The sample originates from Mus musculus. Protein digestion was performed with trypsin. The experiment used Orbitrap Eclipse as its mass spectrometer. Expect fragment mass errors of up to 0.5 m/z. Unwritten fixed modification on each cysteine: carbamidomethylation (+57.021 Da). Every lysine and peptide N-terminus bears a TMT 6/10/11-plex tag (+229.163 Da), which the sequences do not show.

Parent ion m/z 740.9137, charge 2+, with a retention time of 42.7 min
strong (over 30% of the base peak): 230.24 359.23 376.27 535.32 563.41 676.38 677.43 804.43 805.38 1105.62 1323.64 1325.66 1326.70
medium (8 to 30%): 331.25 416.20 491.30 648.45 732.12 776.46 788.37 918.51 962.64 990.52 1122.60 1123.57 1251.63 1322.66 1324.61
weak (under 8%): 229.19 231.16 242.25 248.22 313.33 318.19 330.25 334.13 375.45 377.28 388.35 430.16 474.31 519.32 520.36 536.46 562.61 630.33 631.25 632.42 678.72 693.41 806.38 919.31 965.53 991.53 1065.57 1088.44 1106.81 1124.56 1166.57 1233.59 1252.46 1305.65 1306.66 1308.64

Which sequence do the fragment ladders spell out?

The precursor ion (m/z 740.9137, charge 2+) has a neutral mass of 1479.813 Da.

The y series goes from the C-terminus, and its starting value is water plus a proton (19.018):
y1 376.27: +357.25 = K(+229.16)
y2 491.30: +115.03 = D
y3 677.43: +186.13 = W
y5 918.51: +241.08 = a gap that could be L/I + Q
y6 1065.57: +147.06 = F
y7 1122.60: +57.03 = G
Subtract the last y ion from the whole peptide (MH+): 358.22 = E with the terminal +229.16

b series from the N-terminal end, starting value H+ (1.007):
b1 359.23: +358.22 = E with the terminal +229.16
b2 416.20: +56.97 = G
b3 563.41: +147.21 = F
b4 676.38: +112.97 = L/I
b5 804.43: +128.05 = Q
b6 990.52: +186.09 = W
b7 1105.62: +115.10 = D
Last b ion to whole peptide (MH+, less water): 357.19 = K(+229.16)

The matching peptide is EGFIQWDK; 1479.813 Da is its calculated mass. The steps do not tell L from I, so the letters chosen there are not shown by the ladders.

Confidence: 99%
Fragment ions:
331.25,a1
359.23,b1
376.27,y1
377.28,y1 13C
388.35,a2
416.20,b2
474.31,y2-NH3
491.30,y2
535.32,a3
563.41,b3
648.45,a4
676.38,b4
677.43,y3
732.12,parent-H2O 2+
776.46,a5
788.37,y4-NH3
804.43,b5
918.51,y5
990.52,b6
991.53,b6 13C
1065.57,y6
1088.44,b7-NH3
1105.62,b7
1106.81,b7 13C
1122.60,y7
1123.57,y7 13C